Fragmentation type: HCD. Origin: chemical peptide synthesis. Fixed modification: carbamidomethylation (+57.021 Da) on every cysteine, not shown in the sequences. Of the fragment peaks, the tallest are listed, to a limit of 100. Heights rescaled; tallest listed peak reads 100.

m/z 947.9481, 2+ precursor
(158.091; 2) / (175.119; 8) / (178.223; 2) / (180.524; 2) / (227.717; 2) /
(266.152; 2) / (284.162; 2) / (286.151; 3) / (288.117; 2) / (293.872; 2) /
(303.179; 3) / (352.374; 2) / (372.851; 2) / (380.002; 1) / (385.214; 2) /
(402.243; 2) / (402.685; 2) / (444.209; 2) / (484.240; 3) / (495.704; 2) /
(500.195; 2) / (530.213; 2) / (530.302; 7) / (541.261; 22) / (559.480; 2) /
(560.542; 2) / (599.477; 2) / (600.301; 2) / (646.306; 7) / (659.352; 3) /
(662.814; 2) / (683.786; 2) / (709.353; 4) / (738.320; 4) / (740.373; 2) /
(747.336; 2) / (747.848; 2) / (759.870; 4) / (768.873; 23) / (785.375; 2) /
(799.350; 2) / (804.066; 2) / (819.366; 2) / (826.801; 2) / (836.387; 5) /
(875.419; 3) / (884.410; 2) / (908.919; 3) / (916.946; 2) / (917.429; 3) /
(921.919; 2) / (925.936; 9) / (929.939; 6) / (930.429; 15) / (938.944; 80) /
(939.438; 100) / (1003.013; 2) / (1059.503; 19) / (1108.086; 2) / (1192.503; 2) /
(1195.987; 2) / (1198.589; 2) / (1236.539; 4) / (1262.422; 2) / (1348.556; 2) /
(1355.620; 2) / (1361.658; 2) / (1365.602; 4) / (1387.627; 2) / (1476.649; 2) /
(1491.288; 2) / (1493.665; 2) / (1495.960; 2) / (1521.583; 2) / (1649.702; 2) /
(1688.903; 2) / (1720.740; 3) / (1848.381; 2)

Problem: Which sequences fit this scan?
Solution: QTEGTYRPSSEEQVGAR, probability 0.99

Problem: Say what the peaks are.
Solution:
158.091 → y1-NH3
175.119 → y1
286.151 → y3-NH3
288.117 → int. TEG
303.179 → y3
385.214 → y4-NH3
402.243 → y4
500.195 → b5-NH3
530.213 → int. PSSEE
530.302 → y5
659.352 → y6
738.320 → b13-H2O++
740.373 → y13++
747.336 → b13++
759.870 → y14-H2O++
768.873 → y14++
819.366 → b7-NH3
836.387 → b7
875.419 → y8
938.944 → prec-H2O++
939.438 → prec-NH3++
1059.503 → y10
1198.589 → y11-NH3
1236.539 → b11
1348.556 → b12-NH3
1361.658 → y12-NH3
1365.602 → b12
1476.649 → b13-NH3
1493.665 → b13

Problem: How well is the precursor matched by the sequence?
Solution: From the calculated m/z, 947.9481, an error of 0.0 ppm follows.